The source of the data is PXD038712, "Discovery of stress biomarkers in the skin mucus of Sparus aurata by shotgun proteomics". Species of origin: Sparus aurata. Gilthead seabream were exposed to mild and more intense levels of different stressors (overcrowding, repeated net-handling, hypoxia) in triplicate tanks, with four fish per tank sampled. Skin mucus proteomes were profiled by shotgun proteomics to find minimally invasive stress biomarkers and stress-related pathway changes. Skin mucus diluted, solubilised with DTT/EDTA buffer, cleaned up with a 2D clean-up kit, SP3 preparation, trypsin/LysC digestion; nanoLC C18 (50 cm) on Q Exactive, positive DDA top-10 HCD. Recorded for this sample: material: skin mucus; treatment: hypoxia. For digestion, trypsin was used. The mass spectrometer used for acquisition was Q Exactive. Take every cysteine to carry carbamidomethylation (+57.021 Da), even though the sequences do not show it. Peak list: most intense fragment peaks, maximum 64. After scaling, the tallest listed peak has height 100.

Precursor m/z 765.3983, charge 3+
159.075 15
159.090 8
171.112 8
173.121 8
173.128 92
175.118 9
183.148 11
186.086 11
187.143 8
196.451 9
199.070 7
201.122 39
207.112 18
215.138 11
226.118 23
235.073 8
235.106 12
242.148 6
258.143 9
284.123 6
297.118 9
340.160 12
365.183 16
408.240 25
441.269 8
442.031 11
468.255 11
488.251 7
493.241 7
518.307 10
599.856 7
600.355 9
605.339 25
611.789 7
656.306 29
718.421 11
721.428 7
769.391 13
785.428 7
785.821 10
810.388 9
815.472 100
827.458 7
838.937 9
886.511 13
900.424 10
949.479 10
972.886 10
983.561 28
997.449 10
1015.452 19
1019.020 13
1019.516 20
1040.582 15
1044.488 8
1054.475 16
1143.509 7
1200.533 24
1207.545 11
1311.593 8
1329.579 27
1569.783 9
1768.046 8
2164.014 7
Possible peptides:
1. TGVPQNKPSEDTGPAPISPVFR, 0.99
Matched intensity: 39%
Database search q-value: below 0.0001
Protein match: SH2 domain containing 3A (sh2d3a, A0A671U1E1)
Position in protein: 289-310
Peaks accounted for: 159.075 -> b2 | 175.118 -> y1 | 226.118 -> int. GPA | 258.143 -> b3 | 340.160 -> int. PQN | 408.240 -> y7^2+ | 468.255 -> int. PQNK | 518.307 -> y4 | 605.339 -> y5 | 656.306 -> b13^2+ | 718.421 -> y6 | 815.472 -> y7 | 886.511 -> y8 | 983.561 -> y9 | 1019.020 -> y19^2+ | 1019.516 -> y19^2+ isotope | 1040.582 -> y10 | 1569.783 -> y15
Apparently also in the isolation window: TVEGQDMLYQSMK, 2+, precursor 765.35. Ions: 201.122 -> b2 | 365.183 -> y3 | 493.241 -> y4 | 769.391 -> y6 | 900.424 -> y7 | 1015.452 -> y8 | 1143.509 -> y9 | 1200.533 -> y10 | 1329.579 -> y11